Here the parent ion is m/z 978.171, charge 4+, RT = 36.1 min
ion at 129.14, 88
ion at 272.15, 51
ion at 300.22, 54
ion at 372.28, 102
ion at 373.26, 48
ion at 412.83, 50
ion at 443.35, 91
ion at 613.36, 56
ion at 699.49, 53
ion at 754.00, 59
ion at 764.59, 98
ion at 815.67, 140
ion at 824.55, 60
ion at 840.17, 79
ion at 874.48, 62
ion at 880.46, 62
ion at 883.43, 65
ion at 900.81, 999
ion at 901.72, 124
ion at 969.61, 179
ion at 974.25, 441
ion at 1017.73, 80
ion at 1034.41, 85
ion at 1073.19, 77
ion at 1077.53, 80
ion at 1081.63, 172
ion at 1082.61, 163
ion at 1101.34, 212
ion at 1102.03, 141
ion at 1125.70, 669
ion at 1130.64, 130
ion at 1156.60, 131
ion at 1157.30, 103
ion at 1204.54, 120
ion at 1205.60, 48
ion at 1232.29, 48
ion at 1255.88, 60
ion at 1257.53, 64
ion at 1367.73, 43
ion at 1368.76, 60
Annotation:
y4 372.28
y5 443.35
y8 824.55
y8²⁺ 412.83
y10 1081.63
y13²⁺ 699.49
y19²⁺ 1017.73
y23³⁺ 840.17
y24³⁺ 883.43
y32³⁺ 1204.54
b2 300.22
b12²⁺ 754.00
b14²⁺ 874.48
b29³⁺ 1156.60
y1-H2O 129.14
y20-H2O²⁺ 1073.19
a2 272.15
Proposed sequence: LWESMERSDEENLKEECSSTESTQQEHEDAPGAK (fairly confident)
Modified residues: none
Elemental formula: C158H245N45O67S2
Source protein: Pleckstrin homology-like domain family B member 1 (Phldb1, Q6PDH0)
Location: 680-713
Protein's organism: Mus musculus
Precursor neutral mass: 3908.655 Da

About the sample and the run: Sampled organism(s): Mus musculus. The sample: strain: TX1072 female embryonic stem cell line or derived clone; material: embryonic stem cell nuclear extract; extract: anti-FLAG immunoprecipitation, on-bead digest. Peptides were produced with trypsin as the protease. The peptide ions were fragmented by HCD; the mass spectrometer was Orbitrap Fusion. The fragment scans are low resolution (about ±0.5 m/z).